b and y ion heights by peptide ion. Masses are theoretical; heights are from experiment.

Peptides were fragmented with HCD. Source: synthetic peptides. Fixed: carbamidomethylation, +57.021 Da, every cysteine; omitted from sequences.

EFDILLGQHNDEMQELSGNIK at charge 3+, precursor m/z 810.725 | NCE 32
<pre>
(147.113,38) = y1
(260.197,23) = y2
(277.118,23) = b2
(374.240,8) = y3
(392.145,77) = b3
(431.261,46) = y4
(505.229,38) = b4
(518.293,100) = y5
(618.313,15) = b5
(631.377,77) = y6
(757.849,100) = y13 2+
(760.420,77) = y7
(850.389,92) = y15 2+
(888.479,38) = y8
(906.931,77) = y16 2+
(963.473,77) = y17 2+
(1019.519,31) = y9
(1020.015,23) = y18 2+
(1077.528,31) = y19 2+
(1148.562,15) = y10
(1263.589,23) = y11
(1377.631,54) = y12
(1514.690,15) = y13
</pre>

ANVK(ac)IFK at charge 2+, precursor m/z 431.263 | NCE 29
<pre>
(147.113,47) = y1
(186.087,100) = b2
(285.156,29) = b3
(294.181,49) = y2
(338.723,7) = y5 2+
(395.745,2) = y6 2+
(407.265,37) = y3
(455.261,5) = b4
(568.345,2) = b5
(577.371,74) = y4
(676.439,67) = y5
(790.482,24) = y6
</pre>

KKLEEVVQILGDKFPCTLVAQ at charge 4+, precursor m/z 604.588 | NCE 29
<pre>
(129.102,13) = b2 2+
(147.076,100) = y1
(218.114,59) = y2
(413.755,7) = b7 2+
(477.785,42) = b8 2+
(534.327,78) = b9 2+
(590.869,77) = b10 2+
(619.379,11) = b11 2+
(628.366,5) = b5
(629.013,9) = b16 3+
(662.696,25) = b17 3+
(676.893,5) = b12 2+
(700.391,17) = b18 3+
(727.435,17) = b6
(733.413,8) = b19 3+
(814.475,25) = b14 2+
(826.503,16) = b7
(894.490,25) = y16 2+
(943.016,12) = b16 2+
(954.562,18) = b8
(993.540,73) = b17 2+
(1050.082,83) = b18 2+
(1067.646,14) = b9
(1099.616,6) = b19 2+
</pre>

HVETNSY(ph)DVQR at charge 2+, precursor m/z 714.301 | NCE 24
<pre>
(175.119,8) = y1
(237.135,100) = b2
(303.178,5) = y2
(366.177,21) = b3
(402.246,22) = y3
(467.225,8) = b4
(517.273,2) = y4
(531.716,4) = y8 2+
(581.268,6) = b5
(645.772,12) = y10 2+
(668.300,1) = b6
(760.303,5) = y5
(847.335,12) = y6
(911.329,1) = b7
(961.378,15) = y7
(1026.356,16) = b8
(1062.425,32) = y8
(1125.425,5) = b9
(1191.468,90) = y9
(1290.536,16) = y10
</pre>